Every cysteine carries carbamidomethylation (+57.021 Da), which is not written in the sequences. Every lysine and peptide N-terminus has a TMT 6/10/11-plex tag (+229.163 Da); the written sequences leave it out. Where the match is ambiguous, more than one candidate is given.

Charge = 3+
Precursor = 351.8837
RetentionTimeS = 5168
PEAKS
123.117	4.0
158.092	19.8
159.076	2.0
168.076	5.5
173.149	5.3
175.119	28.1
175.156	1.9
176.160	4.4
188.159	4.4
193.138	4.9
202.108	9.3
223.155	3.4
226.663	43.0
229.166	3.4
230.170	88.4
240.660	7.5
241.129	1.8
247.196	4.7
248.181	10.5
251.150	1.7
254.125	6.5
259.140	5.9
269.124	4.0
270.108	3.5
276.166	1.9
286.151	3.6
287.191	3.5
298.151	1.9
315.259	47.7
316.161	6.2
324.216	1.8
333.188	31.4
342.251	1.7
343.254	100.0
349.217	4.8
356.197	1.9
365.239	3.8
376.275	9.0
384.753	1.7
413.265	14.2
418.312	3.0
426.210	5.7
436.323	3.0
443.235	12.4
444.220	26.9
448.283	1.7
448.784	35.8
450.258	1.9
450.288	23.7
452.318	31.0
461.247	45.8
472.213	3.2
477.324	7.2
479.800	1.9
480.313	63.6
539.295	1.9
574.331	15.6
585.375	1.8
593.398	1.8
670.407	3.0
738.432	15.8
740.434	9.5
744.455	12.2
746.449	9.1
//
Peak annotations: y1 +R = 175.12 | y2 +T = 276.17 | y3 +G = 333.19 | y4 +Q = 461.25 | y5 +I = 574.33 | y6++ +H = 356.20 | b1 +L = 343.25 | b2 +H = 480.31 | b2++ = 240.66 | b3 +I = 593.40 | y1-NH3 = 158.09 | y2-NH3 = 259.14 | y3-NH3 = 316.16 | y4-H2O = 443.24 | y4-NH3 = 444.22 | a1 = 315.26 | a2 = 452.32 | int GT = 159.08 | int HI-CO = 223.16 | int HI = 251.15 | intact tag = 230.17
Best match: LHIQGTR (99%)
Formula: C43[13C]4H81N14[15N]O12; Monoisotopic mass: 1052.6294 Da; Intensity explained: 64%; Backbone bonds with an ion: 6 of 6; Protein match: Mitochondrial outer membrane protein SLC25A46 (SLC25A46, Q96AG3); Residues: 341-347; Organism: Homo sapiens; Measured neutral mass: 1052.629 Da

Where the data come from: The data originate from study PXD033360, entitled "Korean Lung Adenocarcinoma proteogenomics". Organism: Homo sapiens. Conditions of this sample: material: lung tissue; clinical group: never-smoker lung adenocarcinoma without EGFR or ALK alteration; extract: tryptic peptides, high-pH reversed-phase fraction, global proteome; fraction: 7. Cleaved with trypsin. Mass spectrometer: Q Exactive. Fragmentation method: HCD.